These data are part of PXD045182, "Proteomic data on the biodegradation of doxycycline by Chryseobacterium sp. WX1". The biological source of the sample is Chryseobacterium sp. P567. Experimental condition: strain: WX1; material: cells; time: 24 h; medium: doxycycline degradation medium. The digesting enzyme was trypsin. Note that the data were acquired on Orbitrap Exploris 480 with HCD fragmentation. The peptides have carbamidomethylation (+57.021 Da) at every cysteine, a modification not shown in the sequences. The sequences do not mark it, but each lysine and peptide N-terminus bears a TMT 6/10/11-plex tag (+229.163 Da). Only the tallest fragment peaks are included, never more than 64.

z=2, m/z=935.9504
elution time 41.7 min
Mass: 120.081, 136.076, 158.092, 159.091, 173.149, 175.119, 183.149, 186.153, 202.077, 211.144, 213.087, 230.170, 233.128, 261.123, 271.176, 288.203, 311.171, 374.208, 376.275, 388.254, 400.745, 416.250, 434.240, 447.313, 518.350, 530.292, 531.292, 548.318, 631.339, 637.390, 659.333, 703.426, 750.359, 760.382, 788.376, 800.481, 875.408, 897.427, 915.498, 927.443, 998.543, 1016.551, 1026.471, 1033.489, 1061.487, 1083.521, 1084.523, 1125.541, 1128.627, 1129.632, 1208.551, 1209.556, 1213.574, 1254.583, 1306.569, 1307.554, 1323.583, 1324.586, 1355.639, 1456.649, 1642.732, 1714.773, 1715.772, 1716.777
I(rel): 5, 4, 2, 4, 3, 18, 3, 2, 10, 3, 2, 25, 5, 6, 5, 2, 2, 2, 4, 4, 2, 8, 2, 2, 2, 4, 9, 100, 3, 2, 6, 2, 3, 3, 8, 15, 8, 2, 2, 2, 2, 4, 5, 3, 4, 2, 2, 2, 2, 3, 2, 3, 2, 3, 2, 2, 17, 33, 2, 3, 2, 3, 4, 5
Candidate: WNEESWFDPYLR
Match probability: 99%
Modifications: only the fixed ones
Chemical formula: C86[13C]4H120N19[15N]O24
Calculated monoisotopic mass: 1869.8889 Da
Error: -1.4 ppm
Matched intensity: 74%
Backbone bonds with an ion: 10 of 11
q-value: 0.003
Observed mass: 1869.886 Da
Cleavage: one end was not made by the enzyme
Residues the ladder does not order: P9-Y10
Peak labels: 120.081 (imm. F); 136.076 (imm. Y); 158.092 (y1-NH3); 159.091 (imm. W); 175.119 (y1); 213.087 (int. DP); 230.170 (whole tag); 233.128 (int. PY-CO); 261.123 (int. PY); 271.176 (y2-NH3); 288.203 (y2); 374.208 (int. PYL); 388.254 (a1); 416.250 (b1); 434.240 (y3-NH3); 530.292 (b2); 531.292 (y4-NH3); 548.318 (y4); 631.339 (a3); 659.333 (b3); 760.382 (a4); 788.376 (b4); 875.408 (b5); 927.443 (parent-NH3(2+)); 1033.489 (a6); 1061.487 (b6); 1083.521 (y8); 1084.523 (y8 isotope); 1208.551 (b7); 1209.556 (b7 isotope); 1323.583 (b8); 1324.586 (y10-NH3)